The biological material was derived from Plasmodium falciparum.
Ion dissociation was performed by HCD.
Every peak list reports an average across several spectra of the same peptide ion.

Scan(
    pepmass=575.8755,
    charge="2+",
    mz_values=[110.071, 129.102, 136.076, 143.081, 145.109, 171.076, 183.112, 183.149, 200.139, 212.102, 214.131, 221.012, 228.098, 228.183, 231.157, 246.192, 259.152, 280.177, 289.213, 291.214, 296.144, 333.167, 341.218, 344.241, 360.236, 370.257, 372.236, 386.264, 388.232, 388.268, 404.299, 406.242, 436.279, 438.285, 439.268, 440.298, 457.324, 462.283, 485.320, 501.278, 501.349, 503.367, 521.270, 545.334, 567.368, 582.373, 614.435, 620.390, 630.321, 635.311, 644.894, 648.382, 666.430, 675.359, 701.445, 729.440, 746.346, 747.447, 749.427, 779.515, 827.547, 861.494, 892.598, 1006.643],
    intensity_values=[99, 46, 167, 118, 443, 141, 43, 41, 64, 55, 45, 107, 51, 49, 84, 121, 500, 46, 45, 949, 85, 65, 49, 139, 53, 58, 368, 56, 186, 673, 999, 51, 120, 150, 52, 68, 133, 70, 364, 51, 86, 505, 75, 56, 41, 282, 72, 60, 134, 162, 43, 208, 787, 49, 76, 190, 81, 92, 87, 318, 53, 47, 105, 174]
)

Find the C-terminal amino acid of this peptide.
K, lysine.

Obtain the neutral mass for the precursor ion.
Neutral mass: 1149.736 Da; formula: (m/z − 1.00728) × 2.

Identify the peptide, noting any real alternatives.
(+144.10)-NILYVLK(+144.10) (high)

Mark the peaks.
136.076 Y immonium; 145.109 cleaved tag; 231.157 a1; 259.152 b1; 291.214 y1; 344.241 a2; 372.236 b2; 404.299 y2; 438.285 y6-NH3++; 457.324 a3; 485.320 b3; 503.367 y3; 620.390 a4; 648.382 b4; 666.430 y4; 729.440 b5-H2O; 747.447 b5; 779.515 y5; 892.598 y6

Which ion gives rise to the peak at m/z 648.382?
mz=648.382; ion=b4; description=the first 4 residues (NILY), charge 1+